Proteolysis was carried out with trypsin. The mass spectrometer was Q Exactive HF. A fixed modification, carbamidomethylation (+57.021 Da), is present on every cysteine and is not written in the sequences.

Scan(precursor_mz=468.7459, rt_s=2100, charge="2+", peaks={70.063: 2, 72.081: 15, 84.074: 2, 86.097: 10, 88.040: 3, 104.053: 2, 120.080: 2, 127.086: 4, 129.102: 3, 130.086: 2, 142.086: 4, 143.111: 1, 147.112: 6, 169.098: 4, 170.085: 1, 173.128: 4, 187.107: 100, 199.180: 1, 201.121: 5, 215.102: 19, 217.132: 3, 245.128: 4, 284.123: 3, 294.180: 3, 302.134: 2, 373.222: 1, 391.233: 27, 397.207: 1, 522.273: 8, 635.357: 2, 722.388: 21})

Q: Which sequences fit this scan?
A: DVSIMPFK
Confidence in the match: very high, 99%

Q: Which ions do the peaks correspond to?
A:
mz,ion
187.107,a2
391.233,y3
722.388,y6
215.102,b2
72.081,immonium V
86.097,immonium L/I
522.273,y4
147.112,y1
201.121,int(SI)
173.128,int(SI-CO)
245.128,int(PF)
217.132,int(PF-CO)
129.102,y1-H2O
294.180,y2
88.040,a1
284.123,b3-H2O
302.134,b3
104.053,immonium M
635.357,y5
130.086,y1-NH3
120.080,immonium F
373.222,y3-H2O
397.207,b4-H2O

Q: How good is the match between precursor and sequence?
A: Theoretical m/z 468.7466; mass error -1.5 ppm.

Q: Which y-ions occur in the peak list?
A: y1, y2, y3, y4, y5 and y6.